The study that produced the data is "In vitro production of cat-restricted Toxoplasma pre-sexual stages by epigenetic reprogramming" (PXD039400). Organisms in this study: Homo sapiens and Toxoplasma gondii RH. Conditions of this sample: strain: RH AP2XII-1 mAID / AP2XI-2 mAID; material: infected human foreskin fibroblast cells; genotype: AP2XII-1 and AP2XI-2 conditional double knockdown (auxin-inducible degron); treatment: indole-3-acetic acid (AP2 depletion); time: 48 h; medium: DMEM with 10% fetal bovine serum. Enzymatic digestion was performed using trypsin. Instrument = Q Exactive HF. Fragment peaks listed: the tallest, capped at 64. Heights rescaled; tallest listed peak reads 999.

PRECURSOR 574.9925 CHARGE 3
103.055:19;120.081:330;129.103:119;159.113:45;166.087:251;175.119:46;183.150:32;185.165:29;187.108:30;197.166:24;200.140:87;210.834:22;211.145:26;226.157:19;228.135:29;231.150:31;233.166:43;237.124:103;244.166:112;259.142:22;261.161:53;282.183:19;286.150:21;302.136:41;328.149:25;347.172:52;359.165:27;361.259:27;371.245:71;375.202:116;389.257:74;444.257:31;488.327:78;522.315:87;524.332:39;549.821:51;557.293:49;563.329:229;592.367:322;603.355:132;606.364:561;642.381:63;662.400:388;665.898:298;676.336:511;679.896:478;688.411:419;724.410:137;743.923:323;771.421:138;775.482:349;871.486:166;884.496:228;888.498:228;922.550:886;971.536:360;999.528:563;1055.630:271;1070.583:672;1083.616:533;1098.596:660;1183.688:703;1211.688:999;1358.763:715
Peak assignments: y1 +F at 166.087, y2 +A at 237.124, y12²⁺ at 724.410, b3 +KFL at 389.257, b4 +V at 488.327, b5 +D at 603.355, b9²⁺ at 549.821, b10²⁺ +L at 606.364, b11²⁺ +F at 679.896, b12²⁺ +Q at 743.923, y3-H2O at 347.172, b2-NH3 at 259.142, b3-H2O at 371.245, a3 at 361.259, imm F at 120.081
Possible sequences: {"KFLVDIERPLFQAF": 0.99}
Modified residues: none
Elemental formula: C84H127N19O20
Monoisotopic mass: 1721.9505 Da
Mass error: +3.0 ppm
Cleavages seen: 9 of 13
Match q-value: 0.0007
Protein: Pyrophosphate--fructose 6-phosphate 1-phosphotransferase (BN1205_067980, B9Q857)
Location: 542-555
Protein's organism: Toxoplasma gondii
Residues whose order the peaks leave open: K1-F2, I6-P9